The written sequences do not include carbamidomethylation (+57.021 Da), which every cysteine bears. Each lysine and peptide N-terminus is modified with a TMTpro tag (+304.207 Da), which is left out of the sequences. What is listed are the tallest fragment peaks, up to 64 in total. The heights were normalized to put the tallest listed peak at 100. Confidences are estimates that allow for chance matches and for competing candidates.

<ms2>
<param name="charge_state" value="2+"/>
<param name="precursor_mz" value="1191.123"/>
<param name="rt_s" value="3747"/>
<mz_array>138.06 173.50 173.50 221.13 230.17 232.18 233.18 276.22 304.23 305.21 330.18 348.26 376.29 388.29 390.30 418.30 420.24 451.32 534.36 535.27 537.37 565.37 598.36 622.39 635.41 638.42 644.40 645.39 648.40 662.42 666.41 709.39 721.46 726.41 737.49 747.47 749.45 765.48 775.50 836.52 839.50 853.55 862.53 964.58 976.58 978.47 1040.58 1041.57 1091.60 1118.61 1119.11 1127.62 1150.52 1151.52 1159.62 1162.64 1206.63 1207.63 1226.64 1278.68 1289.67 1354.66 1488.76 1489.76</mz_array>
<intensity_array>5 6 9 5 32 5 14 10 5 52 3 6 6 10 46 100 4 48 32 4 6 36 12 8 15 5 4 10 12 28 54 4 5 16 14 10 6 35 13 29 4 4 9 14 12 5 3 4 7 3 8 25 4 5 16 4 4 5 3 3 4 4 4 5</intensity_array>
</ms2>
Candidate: IFTVAQM[Oxidation]DDNSIQM[Oxidation]K
Assignment confidence: 0.99
Not ruled out: -
Modifications: oxidation on M7 and oxidation on M14
Observed mass: 2380.231 Da
Ion assignments:
ion	m/z
y1	451.32
y2	598.36
y3	726.41
y4	839.50
y6	1040.58
b1	418.30
b2	565.37
b3	666.41
b4	765.48
b5	836.52
b6	964.58
b8	1226.64
y2-CH4SO	534.36
y3-CH4SO	662.42
y3-NH3	709.39
y4-CH4SO	775.50
y5-CH4SO	862.53
y6-CH4SO	976.58
y7-CH4SO	1091.60
y8-CH4SO	1206.63
b3-H2O	648.40
b4-H2O	747.47
b8-CH4SO	1162.64
a1	390.30
a2	537.37
a3	638.42
a4	737.49
intact tag	305.21
y6 iso1	1041.57
y8-CH4SO iso1	1207.63

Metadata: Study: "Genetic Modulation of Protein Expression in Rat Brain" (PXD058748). This sample is of Rattus norvegicus origin. Sample conditions: material: whole brain. The proteins had been digested by trypsin. Fragment spectra were generated by HCD and measured on Orbitrap Fusion.